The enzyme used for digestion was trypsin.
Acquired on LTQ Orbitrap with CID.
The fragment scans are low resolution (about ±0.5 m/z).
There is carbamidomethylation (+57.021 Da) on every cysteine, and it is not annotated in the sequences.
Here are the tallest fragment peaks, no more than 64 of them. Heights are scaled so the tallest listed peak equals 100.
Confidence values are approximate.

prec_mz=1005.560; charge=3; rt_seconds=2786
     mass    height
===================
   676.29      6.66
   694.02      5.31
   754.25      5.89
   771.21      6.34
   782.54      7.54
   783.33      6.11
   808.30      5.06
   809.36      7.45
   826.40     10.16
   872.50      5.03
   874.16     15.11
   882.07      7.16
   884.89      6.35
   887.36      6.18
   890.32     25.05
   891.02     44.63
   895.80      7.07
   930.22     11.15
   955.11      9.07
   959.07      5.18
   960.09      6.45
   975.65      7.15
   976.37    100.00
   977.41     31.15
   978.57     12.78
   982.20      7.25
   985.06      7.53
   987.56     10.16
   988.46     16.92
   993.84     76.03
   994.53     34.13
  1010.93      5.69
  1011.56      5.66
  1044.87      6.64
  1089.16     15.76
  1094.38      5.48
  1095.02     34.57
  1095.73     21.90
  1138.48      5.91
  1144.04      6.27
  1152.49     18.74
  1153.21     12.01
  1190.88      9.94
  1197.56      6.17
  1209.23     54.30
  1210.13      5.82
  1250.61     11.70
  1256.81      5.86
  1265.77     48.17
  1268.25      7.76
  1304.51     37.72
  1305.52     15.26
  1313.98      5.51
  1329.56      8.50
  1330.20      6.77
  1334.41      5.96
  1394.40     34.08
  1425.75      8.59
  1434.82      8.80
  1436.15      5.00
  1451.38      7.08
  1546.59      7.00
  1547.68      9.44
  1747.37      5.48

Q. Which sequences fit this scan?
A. QVEKLLDTVEITVNKNTIPFETLGANK
How sure: confident

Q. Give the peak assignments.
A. 808.30: b7-H2O; 809.36: b7-NH3; 826.40: b7; 874.16: y16^2; 930.22: y17^2 or y25^3; 976.37: y9; 977.41: y9 iso1; 1095.02: y20^2; 1138.48: b10-NH3; 1152.49: y21^2; 1197.56: b21-H2O^2; 1209.23: y22^2; 1250.61: b11-H2O; 1265.77: y23^2; 1304.51: y12; 1305.52: y12 iso1; 1329.56: y24^2; 1394.40: y25^2; 1425.75: b26-H2O^2; 1434.82: b26^2 or y26-H2O^2; 1546.59: y14

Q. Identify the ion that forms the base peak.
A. m/z 976.37 is due to y9, that is, the last 9 residues (PFETLGANK), charge 1+.

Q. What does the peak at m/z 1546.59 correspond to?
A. The peak at m/z 1546.59 is the ion y14, which here means the last 14 residues (NKNTIPFETLGANK), charge 1+.

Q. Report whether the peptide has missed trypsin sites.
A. The peptide has 2, after K4 and K15.

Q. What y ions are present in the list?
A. y9, y12, y14, y16, y20, y21, y22, y23, y24 and y25.